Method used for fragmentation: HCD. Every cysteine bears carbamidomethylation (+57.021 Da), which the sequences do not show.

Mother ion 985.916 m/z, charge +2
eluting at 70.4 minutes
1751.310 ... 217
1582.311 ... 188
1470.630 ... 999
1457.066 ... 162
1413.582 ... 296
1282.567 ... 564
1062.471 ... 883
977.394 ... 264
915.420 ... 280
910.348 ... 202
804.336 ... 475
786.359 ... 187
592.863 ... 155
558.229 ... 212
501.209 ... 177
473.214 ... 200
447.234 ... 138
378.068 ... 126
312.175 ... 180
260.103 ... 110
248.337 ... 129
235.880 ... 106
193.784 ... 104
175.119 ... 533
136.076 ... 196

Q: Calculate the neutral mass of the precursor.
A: 1969.817 Da, obtained as 2 × (m/z − 1.00728).

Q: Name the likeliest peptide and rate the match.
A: TFDHGMGYFESCNIHR
Probability: 99%
Lower-ranked matches: none in contention

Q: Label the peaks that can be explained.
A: 175.119 [y(1) +R], 312.175 [y(2) +H], 786.359 [y(6)], 915.420 [y(7) +E], 1062.471 [y(8) +F], 1282.567 [y(10) +GY], 1413.582 [y(11) +M], 1470.630 [y(12) +G], 804.336 [y(13)^2 +H], 501.209 [b(4)], 558.229 [b(5) +G], 473.214 [a(4)], 977.394 [precursor-NH3^2], 136.076 [imm(Y)]

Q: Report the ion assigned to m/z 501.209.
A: Peak at m/z 501.209, assigned b(4): the first 4 residues (TFDH), charge 1+.

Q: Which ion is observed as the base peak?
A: m/z: 1470.630 | Ion: y(12) | Description: the last 12 residues (GMGYFESCNIHR), charge 1+